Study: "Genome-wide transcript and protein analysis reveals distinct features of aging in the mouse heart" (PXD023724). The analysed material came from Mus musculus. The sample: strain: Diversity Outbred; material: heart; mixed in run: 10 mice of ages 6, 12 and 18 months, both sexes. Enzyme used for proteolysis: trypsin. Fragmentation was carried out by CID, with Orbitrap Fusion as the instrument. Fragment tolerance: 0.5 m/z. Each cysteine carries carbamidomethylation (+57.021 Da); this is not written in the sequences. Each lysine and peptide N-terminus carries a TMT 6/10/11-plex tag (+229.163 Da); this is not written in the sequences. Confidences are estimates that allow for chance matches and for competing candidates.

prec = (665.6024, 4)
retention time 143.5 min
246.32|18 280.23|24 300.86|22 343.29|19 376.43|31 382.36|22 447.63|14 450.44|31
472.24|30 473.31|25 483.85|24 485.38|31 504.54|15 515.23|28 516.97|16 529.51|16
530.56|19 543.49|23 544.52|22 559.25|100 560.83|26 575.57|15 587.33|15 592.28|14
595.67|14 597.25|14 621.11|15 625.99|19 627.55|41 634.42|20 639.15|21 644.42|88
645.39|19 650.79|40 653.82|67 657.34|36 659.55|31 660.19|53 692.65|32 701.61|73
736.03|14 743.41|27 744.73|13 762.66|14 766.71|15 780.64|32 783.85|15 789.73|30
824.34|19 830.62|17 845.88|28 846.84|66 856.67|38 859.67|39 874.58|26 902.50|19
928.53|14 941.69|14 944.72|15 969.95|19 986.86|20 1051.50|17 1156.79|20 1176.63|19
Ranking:
#1 TVLGQQILGHLDSSSLALPSEAR, carrying a calcium ion in place of two protons (+37.947 Da) at an undetermined site (confidence 0.90)
Precursor neutral mass: 2658.380 Da
Peaks accounted for: y2 246.32 | y5 559.25 | y5(2+) 280.23 | y7 743.41 | y9(2+) 472.24 | y13(2+) 692.65 | y15(2+) 789.73 | y16(2+) 845.88 | b3 543.49 | b18(2+) 1051.50 | a7 941.69 | y8 or b6 856.67 | y17(2+) or b15(2+) 902.50